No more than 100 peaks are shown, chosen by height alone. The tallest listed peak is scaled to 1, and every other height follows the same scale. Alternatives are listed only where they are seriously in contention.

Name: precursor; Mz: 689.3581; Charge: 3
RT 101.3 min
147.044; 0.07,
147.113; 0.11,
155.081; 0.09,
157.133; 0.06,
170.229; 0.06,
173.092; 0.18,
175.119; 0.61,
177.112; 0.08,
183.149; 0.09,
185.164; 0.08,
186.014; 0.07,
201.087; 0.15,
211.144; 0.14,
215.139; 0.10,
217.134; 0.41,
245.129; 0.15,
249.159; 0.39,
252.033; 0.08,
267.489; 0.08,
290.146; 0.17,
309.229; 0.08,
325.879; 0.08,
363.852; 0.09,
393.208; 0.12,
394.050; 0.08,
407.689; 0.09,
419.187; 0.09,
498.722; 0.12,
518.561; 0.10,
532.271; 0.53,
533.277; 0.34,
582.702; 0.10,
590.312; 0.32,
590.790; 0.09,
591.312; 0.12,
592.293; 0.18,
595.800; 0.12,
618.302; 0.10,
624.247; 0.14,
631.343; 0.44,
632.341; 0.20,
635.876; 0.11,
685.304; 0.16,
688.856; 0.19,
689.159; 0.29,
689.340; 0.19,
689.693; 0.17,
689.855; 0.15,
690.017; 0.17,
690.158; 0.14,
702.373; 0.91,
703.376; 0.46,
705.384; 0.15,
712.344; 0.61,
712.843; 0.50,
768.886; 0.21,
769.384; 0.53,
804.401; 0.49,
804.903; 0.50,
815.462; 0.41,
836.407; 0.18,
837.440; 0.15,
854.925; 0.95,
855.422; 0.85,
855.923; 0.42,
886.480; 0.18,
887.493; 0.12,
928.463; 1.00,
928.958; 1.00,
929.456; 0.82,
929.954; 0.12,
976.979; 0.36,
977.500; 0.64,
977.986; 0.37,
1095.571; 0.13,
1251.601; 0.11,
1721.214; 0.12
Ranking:
- LPFTALGSGQDAALAVLEDR + a sodium ion in place of a proton (+21.982 Da) (site open) (fairly high, 90%)
Source protein: Proteasome subunit beta type-10 (PSMB10, P40306); Position in protein: 161-180; Species: Homo sapiens; Measured neutral mass: 2065.052 Da
Peaks accounted for:
int. TA-H2O	155.081
int. TA	173.092
y(1)	175.119
a(2)	183.149
b(2)	211.144
int. PF-CO	217.134
int. PF	245.129
y(2)	290.146
y(3)	419.187
y(4)	532.271
y(4) isotope	533.277
y(5)	631.343
y(5) isotope	632.341
y(6)	702.373
y(6) isotope	703.376
y(14)++	712.344
y(14)++ isotope	712.843
y(15)++	768.886
y(16)++	804.401
y(16)++ isotope	804.903
y(7)	815.462
y(17)++	854.925
y(17)++ isotope	855.422
y(17)++ 2nd isotope	855.923
y(18)++	928.463
y(18)++ isotope	928.958
y(18)++ 2nd isotope	929.456
y(18)++ 3rd isotope	929.954
y(19)++	976.979
b(13)	1251.601

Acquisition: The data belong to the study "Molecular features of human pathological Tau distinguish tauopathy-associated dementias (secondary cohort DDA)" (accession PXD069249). The sample analysed here came from Homo sapiens. Sample details: material: brain tissue, Brodmann area 39; extract: sarkosyl-insoluble fraction; clinical group: Pick's disease. The digestion used trypsin. These are HCD spectra acquired on Q Exactive HF.